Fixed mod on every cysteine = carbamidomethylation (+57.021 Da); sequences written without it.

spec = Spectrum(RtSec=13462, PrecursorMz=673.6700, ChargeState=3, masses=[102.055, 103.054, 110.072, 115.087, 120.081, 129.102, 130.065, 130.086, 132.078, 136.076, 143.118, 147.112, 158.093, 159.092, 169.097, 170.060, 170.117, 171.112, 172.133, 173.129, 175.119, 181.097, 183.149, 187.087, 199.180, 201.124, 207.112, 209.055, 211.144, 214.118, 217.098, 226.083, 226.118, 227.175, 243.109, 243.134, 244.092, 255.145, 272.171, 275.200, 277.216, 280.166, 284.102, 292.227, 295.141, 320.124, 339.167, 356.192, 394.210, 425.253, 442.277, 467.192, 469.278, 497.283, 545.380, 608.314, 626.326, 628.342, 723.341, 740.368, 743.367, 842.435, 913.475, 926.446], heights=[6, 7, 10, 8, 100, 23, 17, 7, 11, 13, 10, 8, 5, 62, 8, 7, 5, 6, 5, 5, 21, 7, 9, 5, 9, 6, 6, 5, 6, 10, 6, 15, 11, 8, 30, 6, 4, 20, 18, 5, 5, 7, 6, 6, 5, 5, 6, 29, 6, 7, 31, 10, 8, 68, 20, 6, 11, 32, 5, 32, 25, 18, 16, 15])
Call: NQLLLEFSFWNEPQPR at M+1
Confidence in the match: fairly confident
Mods: none
Formula: C94H136N24O26
Calculated monoisotopic mass: 2017.0058 Da
Explained intensity: 54%
Source protein: Protein NipSnap homolog 1 (NIPSNAP1, Q9BPW8)
Location: 164-179
Organism: Homo sapiens
Measured neutral mass: 2017.988 Da (M+1 peak)
Order taken from the database: N1-Q2, L5-F9, P13-Q14
Fragment matches: 175.119 -> y1, 272.171 -> y2, 497.283 -> y4, 626.326 -> y5, 740.368 -> y6, 926.446 -> y7, 243.109 -> b2, 356.192 -> b3, 469.278 -> b4, 158.093 -> y1-NH3, 255.145 -> y2-NH3, 608.314 -> y5-H2O, 723.341 -> y6-NH3, 226.083 -> b2-NH3, 339.167 -> b3-NH3, 199.180 -> internal LL-CO, 226.118 -> internal PQ, 227.175 -> internal LL, 243.134 -> internal LE, 244.092 -> internal NE, 102.055 -> imm E, 120.081 -> imm F, 159.092 -> imm W

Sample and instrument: Origin (species): Homo sapiens. Sample details: strain: HUVEC (primary human umbilical vein endothelial cells); material: endothelial cells; treatment: interleukin 1-beta; extract: cytoplasmic fraction; method: Q Exactive, data-dependent acquisition, label-free. The protease used was trypsin. Fragment ions were generated by HCD.